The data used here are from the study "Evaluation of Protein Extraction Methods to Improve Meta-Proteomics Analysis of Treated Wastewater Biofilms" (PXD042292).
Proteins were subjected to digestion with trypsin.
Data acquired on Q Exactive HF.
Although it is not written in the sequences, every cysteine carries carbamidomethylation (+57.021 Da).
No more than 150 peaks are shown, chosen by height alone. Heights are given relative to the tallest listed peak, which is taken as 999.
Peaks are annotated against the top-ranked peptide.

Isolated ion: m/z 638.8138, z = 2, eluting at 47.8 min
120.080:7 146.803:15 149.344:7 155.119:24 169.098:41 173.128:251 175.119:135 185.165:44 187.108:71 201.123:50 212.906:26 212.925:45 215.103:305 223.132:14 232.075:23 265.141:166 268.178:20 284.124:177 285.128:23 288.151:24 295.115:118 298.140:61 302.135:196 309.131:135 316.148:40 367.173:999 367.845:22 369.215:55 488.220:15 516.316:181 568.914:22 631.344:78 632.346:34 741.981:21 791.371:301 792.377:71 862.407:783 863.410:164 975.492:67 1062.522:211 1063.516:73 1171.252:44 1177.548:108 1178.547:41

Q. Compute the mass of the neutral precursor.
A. With 1.00728 as the proton mass, (m/z − 1.00728) × 2 = 1275.613 Da.

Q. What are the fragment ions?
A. y7 862.41, b2 215.10, y6 791.37, int SI-CO 173.13, y9 1062.52, b3 302.14, y4 516.32, b3-H2O 284.12, y7 13C 863.41, y1 175.12, y10 1177.55, y5 631.34, y9 13C 1063.52, a2 187.11, y6 13C 792.38, y8 975.49, int DSI-H2O 298.14, int SI 201.12, y10 13C 1178.55, int DSI 316.15, y5 13C 632.35, b3-H2O 13C 285.13, int AC 232.08, int CDLV 488.22

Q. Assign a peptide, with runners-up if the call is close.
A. VDSIACDLVER
Assignment confidence: 0.99
Other candidates: none

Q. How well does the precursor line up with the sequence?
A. Referenced to the computed m/z of 638.8137, the error is +0.1 ppm.

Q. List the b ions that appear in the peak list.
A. b2 and b3.